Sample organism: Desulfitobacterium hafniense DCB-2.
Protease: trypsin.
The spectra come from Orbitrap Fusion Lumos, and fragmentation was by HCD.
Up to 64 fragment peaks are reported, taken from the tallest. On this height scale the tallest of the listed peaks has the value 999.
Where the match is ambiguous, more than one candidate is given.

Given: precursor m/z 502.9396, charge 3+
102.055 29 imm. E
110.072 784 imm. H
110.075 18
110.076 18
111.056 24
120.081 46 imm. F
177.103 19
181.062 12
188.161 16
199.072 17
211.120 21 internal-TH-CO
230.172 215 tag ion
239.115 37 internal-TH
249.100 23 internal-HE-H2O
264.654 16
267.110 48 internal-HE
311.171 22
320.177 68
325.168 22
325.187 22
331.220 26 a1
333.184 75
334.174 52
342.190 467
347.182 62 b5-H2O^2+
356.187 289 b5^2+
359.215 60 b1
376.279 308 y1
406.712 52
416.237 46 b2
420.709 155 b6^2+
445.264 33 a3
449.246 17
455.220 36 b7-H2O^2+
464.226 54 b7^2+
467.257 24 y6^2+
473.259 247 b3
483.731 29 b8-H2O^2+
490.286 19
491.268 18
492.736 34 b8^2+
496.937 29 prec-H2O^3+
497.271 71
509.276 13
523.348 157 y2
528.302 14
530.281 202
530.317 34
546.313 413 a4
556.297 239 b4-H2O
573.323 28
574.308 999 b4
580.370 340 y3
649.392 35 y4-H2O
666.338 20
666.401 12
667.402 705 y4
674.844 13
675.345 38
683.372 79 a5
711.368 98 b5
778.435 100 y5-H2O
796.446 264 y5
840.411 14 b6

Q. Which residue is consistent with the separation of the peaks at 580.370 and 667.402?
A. gap=87.032; residue=serine (S); residue mass=87.032

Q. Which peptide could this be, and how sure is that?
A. (tmt)-EGGTHESGFK(tmt) - 99%

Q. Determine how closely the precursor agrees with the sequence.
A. The calculated value is m/z 502.9366, and the resulting error is +5.9 ppm.